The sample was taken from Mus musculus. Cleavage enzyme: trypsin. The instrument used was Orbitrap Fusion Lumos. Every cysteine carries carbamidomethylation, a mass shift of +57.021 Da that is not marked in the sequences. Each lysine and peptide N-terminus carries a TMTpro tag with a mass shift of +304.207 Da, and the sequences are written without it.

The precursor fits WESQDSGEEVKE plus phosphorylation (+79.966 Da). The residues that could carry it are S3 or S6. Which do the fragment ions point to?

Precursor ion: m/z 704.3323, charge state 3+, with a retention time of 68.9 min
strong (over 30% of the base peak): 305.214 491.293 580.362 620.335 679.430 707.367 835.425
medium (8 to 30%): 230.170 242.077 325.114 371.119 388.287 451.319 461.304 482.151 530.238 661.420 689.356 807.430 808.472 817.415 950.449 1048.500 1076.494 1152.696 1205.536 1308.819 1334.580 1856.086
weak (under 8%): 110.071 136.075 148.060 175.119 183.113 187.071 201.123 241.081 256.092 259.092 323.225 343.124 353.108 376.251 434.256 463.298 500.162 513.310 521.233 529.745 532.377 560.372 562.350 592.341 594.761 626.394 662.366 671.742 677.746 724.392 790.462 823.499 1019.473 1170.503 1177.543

Position of the modification: S6. Written out: WESQDS[+79.9663]GEEVKE. Placement on S6 fits b3 at 707.367, b4 at 835.425 and b5 at 950.449; placement on S3 does not.

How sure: secure, 99%
Peaks accounted for: [(148.060, "y1"), (580.362, "y2"), (679.430, "y3"), (808.472, "y4"), (491.293, "b1"), (620.335, "b2"), (707.367, "b3"), (835.425, "b4"), (950.449, "b5"), (562.350, "y2-H2O"), (661.420, "y3-H2O"), (790.462, "y4-H2O"), (689.356, "b3-H2O"), (817.415, "b4-H2O"), (1019.473, "b6-H3PO4"), (1076.494, "b7-H3PO4"), (1205.536, "b8-H3PO4"), (1334.580, "b9-H3PO4"), (463.298, "a1"), (592.341, "a2"), (807.430, "a4"), (187.071, "internal-GE"), (241.081, "internal-EE-H2O"), (259.092, "internal-EE"), (532.377, "internal-VK"), (305.214, "whole tag")]